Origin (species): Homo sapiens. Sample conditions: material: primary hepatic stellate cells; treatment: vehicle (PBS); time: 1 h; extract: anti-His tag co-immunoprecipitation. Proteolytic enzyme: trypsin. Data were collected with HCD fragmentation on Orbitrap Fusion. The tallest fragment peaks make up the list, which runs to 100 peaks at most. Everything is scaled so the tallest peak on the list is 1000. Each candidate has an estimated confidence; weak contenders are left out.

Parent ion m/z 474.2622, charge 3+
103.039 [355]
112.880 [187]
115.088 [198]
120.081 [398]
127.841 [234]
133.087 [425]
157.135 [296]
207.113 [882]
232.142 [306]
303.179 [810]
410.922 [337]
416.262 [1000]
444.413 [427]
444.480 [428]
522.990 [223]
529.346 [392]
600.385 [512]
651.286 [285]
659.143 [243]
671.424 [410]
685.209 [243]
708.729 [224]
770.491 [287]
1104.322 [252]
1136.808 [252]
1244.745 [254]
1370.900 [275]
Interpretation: SFEGMVVAALLAGR
Confidence in the match: high
Alternatives: none
Modifications: none
Precursor error: +7.3 ppm
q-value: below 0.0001
Source protein: Trophoblast glycoprotein (TPBG, Q13641)
Organism: Homo sapiens
Order not fixed by the main ion series: S1-V6, G13-R14
Fragment ions: 416.262 (y4+), 207.113 (a2+), 303.179 (y3+), 600.385 (y6+), 671.424 (y7+), 120.081 (immonium F), 529.346 (y5+), 232.142 (y2+), 770.491 (y8+), 651.286 (b6+)